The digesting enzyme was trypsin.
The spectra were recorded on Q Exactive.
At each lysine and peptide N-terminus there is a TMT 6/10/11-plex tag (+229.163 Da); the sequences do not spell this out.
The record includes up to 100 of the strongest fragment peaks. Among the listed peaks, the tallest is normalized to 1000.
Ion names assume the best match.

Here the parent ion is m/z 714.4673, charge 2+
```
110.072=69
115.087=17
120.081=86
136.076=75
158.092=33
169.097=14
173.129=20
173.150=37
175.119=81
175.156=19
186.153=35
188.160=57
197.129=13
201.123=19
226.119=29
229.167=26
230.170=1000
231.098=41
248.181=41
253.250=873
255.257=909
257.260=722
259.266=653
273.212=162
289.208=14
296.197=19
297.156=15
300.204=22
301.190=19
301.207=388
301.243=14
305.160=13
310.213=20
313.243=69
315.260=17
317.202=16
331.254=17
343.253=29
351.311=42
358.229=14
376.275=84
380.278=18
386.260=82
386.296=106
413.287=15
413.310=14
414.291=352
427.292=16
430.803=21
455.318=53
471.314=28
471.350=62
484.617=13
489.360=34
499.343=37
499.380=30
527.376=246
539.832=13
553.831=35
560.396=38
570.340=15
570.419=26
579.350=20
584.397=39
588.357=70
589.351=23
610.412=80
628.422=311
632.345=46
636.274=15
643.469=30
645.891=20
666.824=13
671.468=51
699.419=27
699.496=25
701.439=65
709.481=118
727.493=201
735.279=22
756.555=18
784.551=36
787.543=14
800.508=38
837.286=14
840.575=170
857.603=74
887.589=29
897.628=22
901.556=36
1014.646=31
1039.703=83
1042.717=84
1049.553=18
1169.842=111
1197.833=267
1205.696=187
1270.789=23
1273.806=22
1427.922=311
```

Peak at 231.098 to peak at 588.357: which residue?
The difference is 357.259, which corresponds to lysine (K) with a TMT 6/10/11-plex tag, residue mass 357.258.

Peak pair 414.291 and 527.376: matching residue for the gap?
Gap of 113.085 observed, consistent with residue mass 113.084 for leucine or isoleucine (L/I).

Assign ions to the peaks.
231.10  y2
588.36  y3
701.44  y4
800.51  y5
901.56  y6
1014.65  y7
301.21  b1
414.29  b2
527.38  b3
628.42  b4
727.49  b5
840.58  b6
1197.83  b7
570.34  y3-H2O
610.41  b4-H2O
709.48  b5-H2O
273.21  a1
386.30  a2
499.38  a3
699.50  a5
1169.84  a7
1427.92  parent
427.29  ILTV internal
570.42  VLK internal
671.47  TVLK internal
230.17  intact tag

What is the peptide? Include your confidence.
AILTVLKPD
Estimated probability: 0.99